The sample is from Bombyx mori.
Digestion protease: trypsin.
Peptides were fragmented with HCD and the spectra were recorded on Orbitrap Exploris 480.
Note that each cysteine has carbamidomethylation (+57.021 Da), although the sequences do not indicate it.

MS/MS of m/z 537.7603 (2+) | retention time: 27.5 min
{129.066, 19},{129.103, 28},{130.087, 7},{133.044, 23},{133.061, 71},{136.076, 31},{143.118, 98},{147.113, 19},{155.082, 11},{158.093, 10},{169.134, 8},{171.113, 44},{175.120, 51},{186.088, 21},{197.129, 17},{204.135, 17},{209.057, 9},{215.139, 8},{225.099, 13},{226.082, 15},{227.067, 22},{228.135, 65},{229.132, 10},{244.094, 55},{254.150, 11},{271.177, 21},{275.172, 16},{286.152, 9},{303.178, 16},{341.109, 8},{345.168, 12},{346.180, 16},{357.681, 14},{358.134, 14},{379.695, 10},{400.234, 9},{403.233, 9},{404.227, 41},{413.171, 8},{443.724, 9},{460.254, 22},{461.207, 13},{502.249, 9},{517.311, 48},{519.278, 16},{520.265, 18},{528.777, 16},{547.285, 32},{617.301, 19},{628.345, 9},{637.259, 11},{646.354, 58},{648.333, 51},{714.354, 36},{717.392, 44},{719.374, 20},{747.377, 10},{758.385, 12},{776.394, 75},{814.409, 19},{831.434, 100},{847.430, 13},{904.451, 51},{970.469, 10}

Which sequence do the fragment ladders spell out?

In neutral form, the 2+ precursor at m/z 537.7603 has a mass of 1073.506 Da.

Reading from the C-terminal end, the y series starts at water plus a proton (19.018):
y1 175.120: +156.102 = R
y2 303.178: +128.058 = Q
y3 404.227: +101.049 = T
y4 517.311: +113.084 = L/I
y5 646.354: +129.043 = E
y6 717.392: +71.038 = A
y7 831.434: +114.042 = N
Spacing between the final y ion and MH+: 243.08 = a gap consistent with D + Q, or E + N

b series, reading in from the N-terminus, initial value a proton (1.007):
b2 244.094: +243.087 = a gap consistent with D + Q, or E + N, or G + W
b3 358.134: +114.040 = N

Result: <243.087>NAELTQR, incomplete where a mass is shown. Any L could be I.

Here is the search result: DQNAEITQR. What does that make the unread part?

243.087: DQ, 243.086 by calculation
Calculated mass 1073.510 Da; observed 1073.506 Da.

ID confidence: 90%
Peak annotations: {"y1-NH3": 158.093, "y1": 175.120, "b2-H2O": 226.082, "b2-NH3": 227.067, "b2": 244.094, "y2-NH3": 286.152, "y2": 303.178, "b3-NH3": 341.109, "b3": 358.134, "y3": 404.227, "y4": 517.311, "y5-H2O": 628.345, "y5": 646.354, "y6": 717.392, "y7-NH3": 814.409, "y7": 831.434}
Further peaks fit a co-eluting peptide: GLGAGATSGGAAGK (2+), giving y1 147.113, b2 171.113, y2 204.135, b3 228.135, y3 275.172, y5 403.233, y6 460.254, y7 547.285, y8 648.333, y9 719.374, y10 776.394, y11 847.430, y12 904.451